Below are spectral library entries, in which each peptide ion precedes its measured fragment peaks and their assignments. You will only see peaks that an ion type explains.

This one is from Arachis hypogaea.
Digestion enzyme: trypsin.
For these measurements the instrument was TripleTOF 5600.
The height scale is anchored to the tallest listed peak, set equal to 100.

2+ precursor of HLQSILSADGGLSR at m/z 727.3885
110.0715 44 immonium H
175.1210 11 y1
223.1533 45 a2
251.1504 68 b2
361.1965 28 b3-H2O
379.2113 11 b3
466.2377 9 b4
489.2735 35 y5
561.3242 11 b5-H2O
692.4036 11 b6
762.3759 15 y8
875.4579 21 y9
988.5569 11 y10
1075.5680 26 y11
1185.6285 9 y12-H2O
1186.6106 16 y12-NH3
1203.6360 47 y12
1316.7098 11 y13
1453.7786 100 prec
Est. probability: 99%